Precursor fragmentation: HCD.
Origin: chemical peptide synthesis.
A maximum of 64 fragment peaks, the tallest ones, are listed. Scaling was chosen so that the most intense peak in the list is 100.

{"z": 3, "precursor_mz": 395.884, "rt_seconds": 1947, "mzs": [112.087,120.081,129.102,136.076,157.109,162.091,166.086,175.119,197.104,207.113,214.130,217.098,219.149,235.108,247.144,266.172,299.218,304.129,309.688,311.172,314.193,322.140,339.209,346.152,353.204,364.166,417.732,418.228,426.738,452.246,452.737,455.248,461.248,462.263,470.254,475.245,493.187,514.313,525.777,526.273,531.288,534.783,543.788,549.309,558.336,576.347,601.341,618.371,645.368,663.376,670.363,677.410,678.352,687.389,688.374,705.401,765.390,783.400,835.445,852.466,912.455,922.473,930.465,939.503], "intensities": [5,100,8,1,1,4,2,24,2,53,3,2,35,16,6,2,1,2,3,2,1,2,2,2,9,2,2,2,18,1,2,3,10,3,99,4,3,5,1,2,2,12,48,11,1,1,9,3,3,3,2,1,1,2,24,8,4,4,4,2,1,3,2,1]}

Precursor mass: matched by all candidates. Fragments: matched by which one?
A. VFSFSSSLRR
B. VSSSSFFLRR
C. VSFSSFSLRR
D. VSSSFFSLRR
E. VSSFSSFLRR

The peptide is VFSFSSSLRR (A).

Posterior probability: 99%
Fragment ions:
175.119 y1
266.172 y4++
618.371 y5
309.688 y5++
705.401 y6
353.204 y6++
852.466 y7
426.738 y7++
939.503 y8
470.254 y8++
543.788 y9++
247.144 b2
157.109 y1-H2O
314.193 y2-NH3
514.313 y4-NH3
601.341 y5-NH3
687.389 y6-H2O
688.374 y6-NH3
835.445 y7-NH3
417.732 y7-H2O++
418.228 y7-NH3++
922.473 y8-NH3
461.248 y8-H2O++
534.783 y9-H2O++
219.149 a2
207.113 int FS-CO
217.098 int FS-H2O
235.108 int FS
304.129 int SFS-H2O
322.140 int SFS
112.087 R-NH3 immonium
120.081 F immonium